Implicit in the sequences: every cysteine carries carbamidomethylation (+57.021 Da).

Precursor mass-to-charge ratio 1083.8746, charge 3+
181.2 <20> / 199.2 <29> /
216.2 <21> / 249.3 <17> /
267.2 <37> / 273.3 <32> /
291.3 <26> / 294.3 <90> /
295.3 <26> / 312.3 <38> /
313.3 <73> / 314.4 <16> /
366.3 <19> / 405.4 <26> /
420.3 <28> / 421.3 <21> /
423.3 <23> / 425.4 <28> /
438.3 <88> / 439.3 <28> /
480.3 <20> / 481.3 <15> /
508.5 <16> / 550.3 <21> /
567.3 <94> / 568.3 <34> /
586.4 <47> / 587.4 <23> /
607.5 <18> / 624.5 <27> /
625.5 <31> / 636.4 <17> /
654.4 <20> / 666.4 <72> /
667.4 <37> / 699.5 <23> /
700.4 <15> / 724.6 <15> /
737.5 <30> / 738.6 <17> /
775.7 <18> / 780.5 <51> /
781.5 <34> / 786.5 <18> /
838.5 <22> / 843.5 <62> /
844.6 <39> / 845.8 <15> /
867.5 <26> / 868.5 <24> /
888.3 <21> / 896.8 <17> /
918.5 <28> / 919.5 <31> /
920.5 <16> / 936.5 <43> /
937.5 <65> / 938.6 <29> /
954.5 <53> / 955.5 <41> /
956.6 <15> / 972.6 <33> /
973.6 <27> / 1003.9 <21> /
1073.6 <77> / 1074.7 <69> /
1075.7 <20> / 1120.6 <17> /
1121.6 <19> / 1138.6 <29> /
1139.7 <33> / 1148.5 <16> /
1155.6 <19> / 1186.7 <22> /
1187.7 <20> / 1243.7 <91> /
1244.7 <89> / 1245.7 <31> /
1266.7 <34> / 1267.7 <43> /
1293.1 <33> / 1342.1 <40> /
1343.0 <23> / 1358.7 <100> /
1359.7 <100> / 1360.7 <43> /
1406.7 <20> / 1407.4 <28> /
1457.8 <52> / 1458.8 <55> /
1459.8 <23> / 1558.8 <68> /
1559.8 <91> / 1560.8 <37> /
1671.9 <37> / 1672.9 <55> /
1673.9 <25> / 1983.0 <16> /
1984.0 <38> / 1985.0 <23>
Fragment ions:
294.3 → y2+
423.3 → y3+
586.4 → y4+
699.5 → y5+
786.5 → y6+
843.5 → y7+
972.6 → y8+
1073.6 → y9+
1186.7 → y10+
1243.7 → y11+
1358.7 → y12+
1457.8 → y13+
1558.8 → y14+
1671.9 → y15+
1983.0 → y18+
1148.5 → y21++
1342.1 → y25++
1406.7 → y26++
438.3 → b3+
567.3 → b4+
666.4 → b5+
867.5 → b7+
954.5 → b8+
1138.6 → b10+
1266.7 → b11+
896.8 → b16++
1003.9 → b18++
405.4 → y3-H2O+
420.3 → b3-H2O+
550.3 → b4-NH3+
936.5 → b8-H2O+
1120.6 → b10-H2O+
1121.6 → b10-NH3+
273.3 → a2+
439.3 → b3+ isotope
568.3 → b4+ isotope
587.4 → y4+ isotope
667.4 → b5+ isotope
844.6 → y7+ isotope
955.5 → b8+ isotope
1187.7 → y10+ isotope
1244.7 → y11+ isotope
1359.7 → y12+ isotope
1458.8 → y13+ isotope
Call: NWHEVNSSPSKPTILTVDGLTEGSLYEFK picked at isotope +1
Conf.: possible, 50%
Next best: none in contention

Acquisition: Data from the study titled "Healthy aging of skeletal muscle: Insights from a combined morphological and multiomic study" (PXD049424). Species: Homo sapiens. Recorded for this sample: material: skeletal muscle biopsy; clinical group: healthy (no neuromuscular disorder); extract: whole tissue protein lysate, tryptic digest. The sample was digested using trypsin. Measured on Orbitrap Fusion Lumos (HCD). Low-resolution MS/MS; allow 0.5 m/z on fragment masses.